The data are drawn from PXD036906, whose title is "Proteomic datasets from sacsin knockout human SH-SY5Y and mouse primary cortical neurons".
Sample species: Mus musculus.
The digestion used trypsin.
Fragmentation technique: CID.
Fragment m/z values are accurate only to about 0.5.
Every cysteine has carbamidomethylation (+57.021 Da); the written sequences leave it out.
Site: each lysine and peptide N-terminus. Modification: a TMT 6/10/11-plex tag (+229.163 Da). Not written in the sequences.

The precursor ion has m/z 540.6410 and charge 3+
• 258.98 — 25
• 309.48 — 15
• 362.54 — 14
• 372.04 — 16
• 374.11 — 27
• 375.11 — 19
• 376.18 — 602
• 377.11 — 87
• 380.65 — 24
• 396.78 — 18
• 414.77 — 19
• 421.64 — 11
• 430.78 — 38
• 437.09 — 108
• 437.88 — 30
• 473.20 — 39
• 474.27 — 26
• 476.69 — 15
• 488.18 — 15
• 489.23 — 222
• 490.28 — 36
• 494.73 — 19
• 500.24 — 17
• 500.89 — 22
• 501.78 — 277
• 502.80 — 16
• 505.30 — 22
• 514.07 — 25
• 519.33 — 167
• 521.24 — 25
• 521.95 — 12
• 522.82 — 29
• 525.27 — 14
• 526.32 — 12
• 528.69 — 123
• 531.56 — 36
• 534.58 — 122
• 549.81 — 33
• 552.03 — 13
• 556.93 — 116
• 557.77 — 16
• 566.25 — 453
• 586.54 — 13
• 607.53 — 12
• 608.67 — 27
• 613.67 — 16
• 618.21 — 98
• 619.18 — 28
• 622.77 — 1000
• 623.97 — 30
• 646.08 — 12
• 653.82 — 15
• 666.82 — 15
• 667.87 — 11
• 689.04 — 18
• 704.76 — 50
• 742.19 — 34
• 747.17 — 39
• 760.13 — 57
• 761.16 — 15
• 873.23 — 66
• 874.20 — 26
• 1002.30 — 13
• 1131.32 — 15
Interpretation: ACEVALEEIK, 99%
PTMs: only the fixed ones | Theoretical neutral mass: 1618.9006 Da | Precursor error: +0.4 ppm | Explained intensity: 76% | Bond coverage: 5 of 9 | Organism: Mus musculus | Neutral mass: 1618.901 Da | Stretches of unproven order: A1-A5
Labelled peaks:
374.11,y4^2
376.18,y1
377.11,y1 iso1
380.65,b5^2
430.78,y5^2
437.09,b6^2
489.23,y2
490.28,y2 iso1
501.78,b7^2
534.58,parent-H2O^3
556.93,b8-H2O^2
566.25,b8^2
618.21,y3
619.18,y3 iso1
622.77,b9^2
742.19,b5-H2O
747.17,y4
760.13,b5
761.16,b5 iso1
873.23,b6
874.20,b6 iso1